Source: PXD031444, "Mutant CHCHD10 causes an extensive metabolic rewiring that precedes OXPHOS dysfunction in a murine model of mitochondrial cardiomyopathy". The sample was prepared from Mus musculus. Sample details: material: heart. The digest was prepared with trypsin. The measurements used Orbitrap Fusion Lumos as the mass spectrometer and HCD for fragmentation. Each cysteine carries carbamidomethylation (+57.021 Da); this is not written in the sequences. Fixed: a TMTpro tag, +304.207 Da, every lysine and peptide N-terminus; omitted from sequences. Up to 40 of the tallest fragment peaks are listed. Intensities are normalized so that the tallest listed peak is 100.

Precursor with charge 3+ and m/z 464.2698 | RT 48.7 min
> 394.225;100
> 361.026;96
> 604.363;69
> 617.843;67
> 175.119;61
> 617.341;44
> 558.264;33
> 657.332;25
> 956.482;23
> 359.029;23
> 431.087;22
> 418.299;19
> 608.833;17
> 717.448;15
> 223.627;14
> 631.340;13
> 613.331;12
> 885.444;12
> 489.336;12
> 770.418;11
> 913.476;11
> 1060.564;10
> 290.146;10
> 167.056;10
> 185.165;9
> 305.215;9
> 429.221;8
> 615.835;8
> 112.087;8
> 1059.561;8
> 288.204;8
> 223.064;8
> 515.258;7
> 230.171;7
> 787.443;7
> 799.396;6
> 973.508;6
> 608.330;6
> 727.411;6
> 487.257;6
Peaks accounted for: 175.119 is y1, 290.146 is y2, 223.627 is y3²⁺, 787.443 is y6, 394.225 is y6²⁺, 973.508 is y8, 487.257 is y8²⁺, 418.299 is b1, 489.336 is b2, 604.363 is b3, 717.448 is b4, 429.221 is y3-NH3, 558.264 is y4-NH3, 657.332 is y5-NH3, 770.418 is y6-NH3, 885.444 is y7-NH3, 956.482 is y8-NH3, 112.087 is imm(R-NH3), 305.215 is whole tag
What it could be: {"LADLVERDR": 0.99}
Mods: only the fixed ones; Formula: C53[13C]7H104N16[15N]2O19; Mass error: -1.8 ppm; Intensity explained: 53%; Bond coverage: 7 of 8; Neutral mass: 1389.788 Da